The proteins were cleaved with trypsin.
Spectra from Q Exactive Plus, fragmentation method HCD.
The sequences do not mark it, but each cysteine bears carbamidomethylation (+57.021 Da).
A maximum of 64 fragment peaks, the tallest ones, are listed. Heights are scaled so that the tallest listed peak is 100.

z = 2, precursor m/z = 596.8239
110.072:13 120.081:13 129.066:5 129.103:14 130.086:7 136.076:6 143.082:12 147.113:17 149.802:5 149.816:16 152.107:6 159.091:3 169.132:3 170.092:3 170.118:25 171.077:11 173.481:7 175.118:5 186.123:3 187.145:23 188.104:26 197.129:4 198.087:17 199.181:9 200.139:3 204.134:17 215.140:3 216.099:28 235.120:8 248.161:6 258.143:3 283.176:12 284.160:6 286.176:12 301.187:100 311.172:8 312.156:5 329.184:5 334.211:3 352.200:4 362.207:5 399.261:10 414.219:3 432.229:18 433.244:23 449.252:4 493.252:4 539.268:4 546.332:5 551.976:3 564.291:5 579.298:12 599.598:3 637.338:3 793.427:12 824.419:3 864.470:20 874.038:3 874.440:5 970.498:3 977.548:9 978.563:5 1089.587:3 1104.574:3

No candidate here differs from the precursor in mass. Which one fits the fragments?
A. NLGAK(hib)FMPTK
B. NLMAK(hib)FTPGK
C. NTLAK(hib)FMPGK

The answer is C.

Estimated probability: 0.90
Annotated peaks: 120.081 (imm(F)), 129.103 (y1-H2O), 130.086 (y1-NH3), 147.113 (y1), 186.123 (y2-H2O), 187.145 (internal-TL-CO), 188.104 (a2), 197.129 (internal-TL-H2O), 198.087 (b2-H2O), 204.134 (y2), 215.140 (internal-TL), 216.099 (b2), 283.176 (y3-H2O), 284.160 (y3-NH3), 286.176 (internal-AK(hib)), 301.187 (y3), 311.172 (b3-H2O), 312.156 (b3-NH3), 329.184 (b3), 334.211 (internal-K(hib)F-CO), 362.207 (internal-K(hib)F), 399.261 (internal-LAK(hib)), 414.219 (y4-H2O), 432.229 (y4), 433.244 (internal-AK(hib)F), 493.252 (internal-K(hib)FM), 546.332 (internal-LAK(hib)F), 564.291 (internal-AK(hib)FM), 579.298 (y5), 793.427 (y6), 864.470 (y7), 874.440 (b7-H2O), 977.548 (y8)